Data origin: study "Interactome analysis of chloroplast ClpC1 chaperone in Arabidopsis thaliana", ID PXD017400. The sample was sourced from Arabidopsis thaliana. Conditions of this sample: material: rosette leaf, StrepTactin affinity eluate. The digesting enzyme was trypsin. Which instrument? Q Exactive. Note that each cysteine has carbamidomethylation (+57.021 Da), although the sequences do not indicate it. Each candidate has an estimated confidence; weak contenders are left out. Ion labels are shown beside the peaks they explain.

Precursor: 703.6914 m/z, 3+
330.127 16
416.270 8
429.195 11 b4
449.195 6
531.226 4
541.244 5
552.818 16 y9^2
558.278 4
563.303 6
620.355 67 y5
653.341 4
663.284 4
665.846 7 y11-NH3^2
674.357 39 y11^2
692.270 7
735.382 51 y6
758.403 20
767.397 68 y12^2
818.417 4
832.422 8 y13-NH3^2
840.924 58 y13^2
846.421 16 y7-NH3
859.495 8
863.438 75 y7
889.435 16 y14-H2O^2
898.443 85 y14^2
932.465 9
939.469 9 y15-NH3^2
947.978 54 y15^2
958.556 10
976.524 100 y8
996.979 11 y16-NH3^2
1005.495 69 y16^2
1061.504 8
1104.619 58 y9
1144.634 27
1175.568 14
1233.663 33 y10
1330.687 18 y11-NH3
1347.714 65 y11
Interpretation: VDVDFWNEKLQDGFLQR
P(correct): 0.90
Modified residues: none | Formula: C96H141N25O29 | Precursor mass error: +9.3 ppm | Intensity explained: 85% | Observed mass: 2108.052 Da